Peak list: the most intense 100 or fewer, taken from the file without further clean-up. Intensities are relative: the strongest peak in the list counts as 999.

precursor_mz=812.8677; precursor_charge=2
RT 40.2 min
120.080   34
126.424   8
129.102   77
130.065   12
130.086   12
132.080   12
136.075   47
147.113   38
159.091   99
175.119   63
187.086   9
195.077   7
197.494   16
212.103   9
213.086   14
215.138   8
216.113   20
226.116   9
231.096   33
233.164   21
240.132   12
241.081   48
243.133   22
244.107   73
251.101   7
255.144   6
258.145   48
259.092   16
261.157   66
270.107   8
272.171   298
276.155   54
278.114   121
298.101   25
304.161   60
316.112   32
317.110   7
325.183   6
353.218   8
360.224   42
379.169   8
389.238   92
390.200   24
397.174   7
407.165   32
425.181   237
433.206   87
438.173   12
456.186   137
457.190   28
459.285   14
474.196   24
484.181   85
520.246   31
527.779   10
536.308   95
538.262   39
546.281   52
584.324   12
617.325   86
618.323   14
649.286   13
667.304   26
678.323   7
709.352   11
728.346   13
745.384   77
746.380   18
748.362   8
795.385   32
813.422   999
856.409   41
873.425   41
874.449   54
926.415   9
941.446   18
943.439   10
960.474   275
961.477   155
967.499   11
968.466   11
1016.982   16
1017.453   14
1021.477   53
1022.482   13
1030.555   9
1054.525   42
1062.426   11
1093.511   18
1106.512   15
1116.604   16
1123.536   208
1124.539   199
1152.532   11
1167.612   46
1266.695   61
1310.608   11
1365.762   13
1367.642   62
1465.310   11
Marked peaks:
175.119	y1 +R
304.161	y2 +E
433.206	y3 +E
617.325	y5 +AI
745.384	y6 +Q
960.474	y8 +SQ
1123.536	y9 +Y
259.092	b2 +EE
316.112	b3 +G
856.409	y7-NH3
943.439	y8-NH3
1106.512	y9-NH3
241.081	b2-H2O
298.101	b3-H2O
484.181	b4-H2O
231.096	a2
136.075	immonium Y
159.091	immonium W
618.323	y5 iso1
961.477	y8 iso1
1124.539	y9 iso1
Candidate: EEGWYSQQAIEER
Probability correct: 0.99
Molecular formula: C70H101N19O26 | Monoisotopic mass: 1623.7165 Da | Precursor error: +2.7 ppm | Intensity explained: 32% | Protein: ethanolamine-phosphate cytidylyltransferase (SMACR_05597, A0A8S8ZIR5) | Location: 274-286 | Order not shown by the fragments: S6-Q7, A9-I10

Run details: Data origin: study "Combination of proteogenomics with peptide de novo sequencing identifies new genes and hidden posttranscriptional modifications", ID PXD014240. The sample under study is from Sordaria macrospora. Conditions of this sample: strain: R19027 (wild type); genotype: wild type; genome: PRJNA391581; material: mycelium; time: 7 days; medium: BMM liquid medium; method: trypsin digestion, pH 8. The proteins were cleaved with trypsin.